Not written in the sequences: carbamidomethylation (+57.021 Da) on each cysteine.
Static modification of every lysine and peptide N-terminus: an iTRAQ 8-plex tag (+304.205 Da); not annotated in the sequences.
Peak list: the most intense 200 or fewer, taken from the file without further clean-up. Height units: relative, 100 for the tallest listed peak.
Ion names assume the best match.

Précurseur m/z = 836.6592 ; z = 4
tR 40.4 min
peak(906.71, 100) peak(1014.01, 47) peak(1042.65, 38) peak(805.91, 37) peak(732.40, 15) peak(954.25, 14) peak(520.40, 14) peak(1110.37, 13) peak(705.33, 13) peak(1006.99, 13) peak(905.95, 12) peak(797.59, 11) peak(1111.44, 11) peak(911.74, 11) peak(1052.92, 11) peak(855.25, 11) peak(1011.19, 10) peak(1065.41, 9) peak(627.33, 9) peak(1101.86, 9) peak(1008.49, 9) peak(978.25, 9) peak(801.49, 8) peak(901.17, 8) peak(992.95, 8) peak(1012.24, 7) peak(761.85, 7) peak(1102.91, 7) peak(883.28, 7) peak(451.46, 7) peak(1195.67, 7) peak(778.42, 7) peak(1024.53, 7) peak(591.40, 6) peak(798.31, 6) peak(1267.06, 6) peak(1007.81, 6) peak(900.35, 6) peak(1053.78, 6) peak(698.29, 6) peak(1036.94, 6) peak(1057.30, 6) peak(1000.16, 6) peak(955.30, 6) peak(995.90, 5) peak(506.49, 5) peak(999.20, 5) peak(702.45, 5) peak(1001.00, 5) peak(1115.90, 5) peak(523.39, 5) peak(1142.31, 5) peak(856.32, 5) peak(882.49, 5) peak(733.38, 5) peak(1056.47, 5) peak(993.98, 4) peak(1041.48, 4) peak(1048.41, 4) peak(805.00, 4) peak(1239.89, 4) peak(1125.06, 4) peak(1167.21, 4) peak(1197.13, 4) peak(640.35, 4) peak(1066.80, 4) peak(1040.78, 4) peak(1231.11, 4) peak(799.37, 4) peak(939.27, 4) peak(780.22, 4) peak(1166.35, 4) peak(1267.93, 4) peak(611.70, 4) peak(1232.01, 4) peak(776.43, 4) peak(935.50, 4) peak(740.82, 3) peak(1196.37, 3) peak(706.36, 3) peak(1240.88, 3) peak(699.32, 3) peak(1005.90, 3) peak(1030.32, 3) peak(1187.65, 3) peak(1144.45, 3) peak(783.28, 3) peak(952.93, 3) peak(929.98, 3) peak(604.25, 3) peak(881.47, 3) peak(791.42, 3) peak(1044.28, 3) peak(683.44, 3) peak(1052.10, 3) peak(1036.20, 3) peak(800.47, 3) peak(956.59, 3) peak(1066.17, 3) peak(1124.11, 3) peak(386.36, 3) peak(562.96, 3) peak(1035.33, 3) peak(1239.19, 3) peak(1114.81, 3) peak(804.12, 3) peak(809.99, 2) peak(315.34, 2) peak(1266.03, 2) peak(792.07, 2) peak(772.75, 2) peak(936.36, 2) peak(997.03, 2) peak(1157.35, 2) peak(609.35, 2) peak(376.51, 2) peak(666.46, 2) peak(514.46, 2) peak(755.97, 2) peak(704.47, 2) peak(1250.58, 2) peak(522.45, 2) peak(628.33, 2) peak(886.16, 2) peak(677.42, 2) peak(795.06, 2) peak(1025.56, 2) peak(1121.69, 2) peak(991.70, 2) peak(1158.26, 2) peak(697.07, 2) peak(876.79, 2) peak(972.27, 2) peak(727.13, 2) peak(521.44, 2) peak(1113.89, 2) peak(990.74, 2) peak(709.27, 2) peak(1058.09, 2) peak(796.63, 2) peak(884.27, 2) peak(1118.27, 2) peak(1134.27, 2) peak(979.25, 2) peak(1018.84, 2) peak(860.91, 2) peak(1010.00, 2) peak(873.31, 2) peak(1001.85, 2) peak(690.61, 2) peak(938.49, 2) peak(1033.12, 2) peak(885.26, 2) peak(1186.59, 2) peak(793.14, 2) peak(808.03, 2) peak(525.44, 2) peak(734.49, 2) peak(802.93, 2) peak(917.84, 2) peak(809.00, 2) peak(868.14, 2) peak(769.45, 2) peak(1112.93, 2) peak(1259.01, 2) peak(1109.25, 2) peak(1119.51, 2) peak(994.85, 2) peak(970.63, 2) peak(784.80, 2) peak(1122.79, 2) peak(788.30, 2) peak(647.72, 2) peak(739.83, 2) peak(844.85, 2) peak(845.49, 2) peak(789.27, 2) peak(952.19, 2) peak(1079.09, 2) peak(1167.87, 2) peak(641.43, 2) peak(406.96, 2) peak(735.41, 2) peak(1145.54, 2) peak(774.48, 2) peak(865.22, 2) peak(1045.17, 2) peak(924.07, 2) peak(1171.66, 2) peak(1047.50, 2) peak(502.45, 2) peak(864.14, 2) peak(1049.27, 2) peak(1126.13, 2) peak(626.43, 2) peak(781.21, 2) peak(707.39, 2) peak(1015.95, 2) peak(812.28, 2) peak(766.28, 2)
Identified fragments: 727.13: b4, 797.59: y16³⁺, 798.31: b5, 799.37: b5 isotope, 855.25: b6, 856.32: b6 isotope, 954.25: b7, 955.30: b7 isotope, 978.25: y6-H2O, 979.25: y6-H2O isotope, 1008.49: b15²⁺, 1011.19: b8, 1012.24: b8 isotope, 1052.92: y13²⁺, 1065.41: b16²⁺, 1101.86: y14-NH3²⁺ or y14-H2O²⁺, 1110.37: y14²⁺
Top hit: GYDSAGVGLDGGNDKDW(+31.99)EANACK (85%)
Theoretical neutral mass: 3342.6191 Da; Intensity explained: 14%; From protein: Glutamine--fructose-6-phosphate aminotransferase [isomerizing] 1 (Gfpt1, P82808); Neutral mass: 3342.608 Da

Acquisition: The sample was taken from Rattus rattus. Sample details: material: INS-1E insulinoma cells; strain: INS-1E. Protease: trypsin. Instrument and fragmentation method: LTQ Orbitrap Velos, CID. Fragment masses are of low resolution, good to about 0.5 m/z.